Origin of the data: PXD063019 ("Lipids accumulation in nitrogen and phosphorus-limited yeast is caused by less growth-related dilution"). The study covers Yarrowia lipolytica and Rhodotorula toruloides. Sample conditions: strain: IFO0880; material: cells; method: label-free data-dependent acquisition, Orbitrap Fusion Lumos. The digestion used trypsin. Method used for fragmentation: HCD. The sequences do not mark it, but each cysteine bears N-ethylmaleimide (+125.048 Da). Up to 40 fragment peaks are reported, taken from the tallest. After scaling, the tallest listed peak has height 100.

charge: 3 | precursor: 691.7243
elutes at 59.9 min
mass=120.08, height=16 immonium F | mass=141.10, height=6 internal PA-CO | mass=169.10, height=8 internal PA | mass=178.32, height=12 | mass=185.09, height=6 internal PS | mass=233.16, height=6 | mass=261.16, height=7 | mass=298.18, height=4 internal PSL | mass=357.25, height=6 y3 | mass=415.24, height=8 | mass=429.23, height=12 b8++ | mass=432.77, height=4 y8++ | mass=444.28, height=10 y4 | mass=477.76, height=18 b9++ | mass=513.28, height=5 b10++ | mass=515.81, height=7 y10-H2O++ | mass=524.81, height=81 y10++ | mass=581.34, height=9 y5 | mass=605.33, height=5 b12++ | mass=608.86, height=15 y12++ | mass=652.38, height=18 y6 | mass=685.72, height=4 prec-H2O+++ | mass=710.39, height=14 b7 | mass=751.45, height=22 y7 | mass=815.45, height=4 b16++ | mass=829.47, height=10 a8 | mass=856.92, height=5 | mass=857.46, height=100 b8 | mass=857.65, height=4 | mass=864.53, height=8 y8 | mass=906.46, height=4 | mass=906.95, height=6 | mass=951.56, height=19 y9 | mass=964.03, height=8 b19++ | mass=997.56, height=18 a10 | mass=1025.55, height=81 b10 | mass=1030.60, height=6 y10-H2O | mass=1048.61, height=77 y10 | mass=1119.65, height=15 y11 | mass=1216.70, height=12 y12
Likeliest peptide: ANIRPASFPAPSLVAHSPLK
Est. probability: 99%
Other candidates: none in contention
Formula: C95H153N27O25
Monoisotopic mass: 2072.1531 Da
Mass error: -1.0 ppm
Bonds covered: 12 of 19
Precursor neutral mass: 2072.151 Da